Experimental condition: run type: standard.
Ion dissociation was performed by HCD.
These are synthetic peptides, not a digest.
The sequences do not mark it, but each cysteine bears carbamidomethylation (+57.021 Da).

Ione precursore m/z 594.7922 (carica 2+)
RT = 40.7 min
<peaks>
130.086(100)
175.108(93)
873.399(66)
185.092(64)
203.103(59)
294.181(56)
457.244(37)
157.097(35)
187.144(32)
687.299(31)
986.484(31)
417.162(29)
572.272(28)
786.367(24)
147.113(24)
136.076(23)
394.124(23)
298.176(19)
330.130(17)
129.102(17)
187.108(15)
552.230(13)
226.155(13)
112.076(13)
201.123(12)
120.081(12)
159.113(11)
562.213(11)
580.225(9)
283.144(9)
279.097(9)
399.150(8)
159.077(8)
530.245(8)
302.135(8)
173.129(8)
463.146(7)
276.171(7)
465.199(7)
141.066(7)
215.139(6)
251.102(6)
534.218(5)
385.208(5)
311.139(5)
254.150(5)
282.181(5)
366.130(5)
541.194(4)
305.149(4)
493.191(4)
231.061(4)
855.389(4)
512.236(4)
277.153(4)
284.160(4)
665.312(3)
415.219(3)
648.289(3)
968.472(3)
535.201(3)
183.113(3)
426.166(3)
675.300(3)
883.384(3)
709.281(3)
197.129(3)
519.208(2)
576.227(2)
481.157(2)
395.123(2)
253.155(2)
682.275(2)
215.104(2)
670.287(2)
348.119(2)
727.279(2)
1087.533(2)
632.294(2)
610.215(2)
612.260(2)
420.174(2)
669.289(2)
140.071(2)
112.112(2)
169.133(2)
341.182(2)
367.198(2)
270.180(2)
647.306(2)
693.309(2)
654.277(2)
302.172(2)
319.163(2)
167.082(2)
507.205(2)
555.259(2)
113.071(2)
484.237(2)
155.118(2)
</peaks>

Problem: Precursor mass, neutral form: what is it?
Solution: A neutral mass of 1187.570 Da follows from (m/z − 1.00728) × 2.

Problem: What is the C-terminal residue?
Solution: K, lysine.

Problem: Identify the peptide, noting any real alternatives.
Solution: TTLSVDDYFK
Estimated confidence: 99%
Other contenders: none in contention

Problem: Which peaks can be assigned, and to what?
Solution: 147.113 = y1, 294.181 = y2, 457.244 = y3, 572.272 = y4, 687.299 = y5, 786.367 = y6, 873.399 = y7, 986.484 = y8, 1087.533 = y9, 203.103 = b2, 129.102 = y1-H2O, 130.086 = y1-NH3, 276.171 = y2-H2O, 277.153 = y2-NH3, 669.289 = y5-H2O, 855.389 = y7-H2O, 968.472 = y8-H2O, 185.092 = b2-H2O, 298.176 = b3-H2O, 385.208 = b4-H2O, 175.108 = a2, 159.113 = int(SV-CO), 173.129 = int(LS-CO), 183.113 = int(LS-H2O), 187.108 = int(SV), 187.144 = int(TL-CO), 197.129 = int(TL-H2O), 201.123 = int(LS), 215.104 = int(VD), 215.139 = int(TL), 231.061 = int(DD), 251.102 = int(DY-CO), 279.097 = int(DY), 283.144 = int(YF-CO), 284.160 = int(TLS-H2O), 302.135 = int(SVD), 302.172 = int(TLS), 311.139 = int(YF), 330.130 = int(VDD), 394.124 = int(DDY), 415.219 = int(LSVD), 417.162 = int(SVDD), 426.166 = int(DYF), 493.191 = int(VDDY), 541.194 = int(DDYF), 120.081 = imm F, 136.076 = imm Y

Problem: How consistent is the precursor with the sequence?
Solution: The m/z should be 594.7928 in theory, so the error is -1.0 ppm.